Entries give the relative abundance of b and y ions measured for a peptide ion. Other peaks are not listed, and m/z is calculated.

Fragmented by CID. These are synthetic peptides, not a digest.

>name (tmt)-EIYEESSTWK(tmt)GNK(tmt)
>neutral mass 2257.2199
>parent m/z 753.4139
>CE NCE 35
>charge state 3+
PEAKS
359.213 <426> "b1"
376.276 <185> "y1"
452.803 <222> "y4++"
472.297 <315> "b2"
490.319 <111> "y2"
545.842 <370> "y5++"
547.340 <648> "y3"
596.366 <241> "y6++"
635.360 <222> "b3"
639.882 <185> "y7++"
683.398 <778> "y8++"
764.403 <259> "b4"
812.441 <296> "y10++"
856.451 <667> "b10++"
884.962 <185> "b11++"
893.445 <907> "b5"
904.598 <222> "y4"
941.983 <519> "b12++"
950.514 <1000> "y12++"
980.477 <130> "b6"
1067.509 <93> "b7"
1090.677 <74> "y5"
1168.557 <74> "b8"
1191.725 <74> "y6"
1278.757 <37> "y7"
1354.636 <19> "b9"
1365.789 <19> "y8"

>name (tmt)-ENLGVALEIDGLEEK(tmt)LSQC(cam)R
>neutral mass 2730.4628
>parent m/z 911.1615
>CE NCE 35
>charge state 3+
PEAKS
335.150 <10> "y2"
359.213 <30> "b1"
473.256 <100> "b2"
510.795 <70> "y6++"
550.240 <40> "y4"
575.316 <90> "y7++"
586.340 <30> "b3"
639.837 <30> "y8++"
643.361 <50> "b4"
663.324 <30> "y5"
696.379 <10> "y9++"
724.890 <1000> "y10++"
742.430 <90> "b5"
782.404 <30> "y11++"
813.467 <100> "b6"
838.946 <100> "y12++"
926.551 <40> "b7"
995.527 <60> "y15++"
1020.582 <30> "y6"
1035.080 <80> "b15++"
1045.062 <20> "y16++"
1055.593 <70> "b8"
1073.572 <90> "y17++"
1091.622 <60> "b16++"
1135.138 <20> "b17++"
1149.625 <20> "y7"
1168.677 <30> "b9"
1187.136 <70> "y19++"
1199.167 <50> "b18++"
1278.667 <70> "y8"
1283.704 <230> "b10"
1340.726 <10> "b11"
1448.773 <20> "y10"
1563.800 <20> "y11"
1582.853 <20> "b13"
1711.895 <10> "b14"

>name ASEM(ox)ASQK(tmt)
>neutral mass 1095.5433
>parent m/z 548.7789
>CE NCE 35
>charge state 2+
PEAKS
288.119 <30> "b3"
331.705 <40> "y4++"
376.276 <1000> "y1"
405.223 <340> "y5++"
435.154 <230> "b4"
469.744 <420> "y6++"
504.334 <730> "y2"
506.192 <390> "b5"
513.260 <260> "y7++"
591.366 <920> "y3"
593.224 <160> "b6"
662.403 <470> "y4"
721.282 <230> "b7"
809.439 <120> "y5"
938.481 <40> "y6"

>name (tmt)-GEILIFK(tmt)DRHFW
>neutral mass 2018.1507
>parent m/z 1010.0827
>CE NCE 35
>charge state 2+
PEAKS
416.234 <160> "b2"
489.224 <50> "y3"
529.318 <160> "b3"
559.309 <10> "y6++"
630.410 <20> "b7++"
642.402 <250> "b4"
645.326 <460> "y4"
687.924 <110> "b8++"
689.385 <40> "y8++"
745.927 <90> "y9++"
755.486 <190> "b5"
760.353 <80> "y5"
765.974 <200> "b9++"
802.469 <110> "y10++"
834.503 <250> "b10++"
866.990 <20> "y11++"
902.555 <100> "b6"
908.038 <1000> "b11++"
1117.610 <90> "y6"
1259.813 <60> "b7"
1264.679 <210> "y7"
1374.840 <470> "b8"
1377.763 <110> "y8"
1490.847 <90> "y9"
1530.941 <30> "b9"
1603.931 <40> "y10"